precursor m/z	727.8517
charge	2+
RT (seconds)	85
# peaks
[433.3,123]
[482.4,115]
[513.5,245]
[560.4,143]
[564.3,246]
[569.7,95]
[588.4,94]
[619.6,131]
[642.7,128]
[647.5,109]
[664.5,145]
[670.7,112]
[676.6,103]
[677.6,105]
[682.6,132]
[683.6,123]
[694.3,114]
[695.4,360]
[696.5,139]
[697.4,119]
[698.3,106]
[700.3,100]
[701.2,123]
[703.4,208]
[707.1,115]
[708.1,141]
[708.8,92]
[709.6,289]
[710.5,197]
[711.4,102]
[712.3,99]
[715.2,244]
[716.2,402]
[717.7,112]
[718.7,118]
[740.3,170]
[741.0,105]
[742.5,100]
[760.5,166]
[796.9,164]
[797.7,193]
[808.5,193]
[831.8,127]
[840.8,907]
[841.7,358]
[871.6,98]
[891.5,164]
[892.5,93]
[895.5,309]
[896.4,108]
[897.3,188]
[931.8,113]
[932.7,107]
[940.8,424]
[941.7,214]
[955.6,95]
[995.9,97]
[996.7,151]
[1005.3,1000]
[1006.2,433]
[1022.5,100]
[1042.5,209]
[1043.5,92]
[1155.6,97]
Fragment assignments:
- 695.4: y5+
- 895.5: y7+
- 564.3: y4+
- 1042.5: y8+
- 808.5: y6+
- 760.5: b7+
- 891.5: b8+
- 560.4: b5+
- 696.5: y5+ iso1
- 433.3: y3+
- 647.5: b6+
- 896.4: y7+ iso1
- 1022.5: b9+
- 742.5: b7-H2O+
- 1155.6: y9+
- 892.5: b8+ iso1
- 1043.5: y8+ iso1
Sequence: AVELFSLMMQ(deam)ER
Match confidence: 95%
Modified residues: deamidation on Q10 | Molecular formula: C63H103N15O20S2 | Cleavages seen: 7 of 11 | Order taken from the database: A1-E3, Q10-R12

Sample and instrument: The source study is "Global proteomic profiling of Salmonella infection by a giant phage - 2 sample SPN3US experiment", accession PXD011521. The sample was digested using trypsin. Note that the instrument was LTQ Orbitrap Velos. The fragment scans are low resolution (about ±0.5 m/z).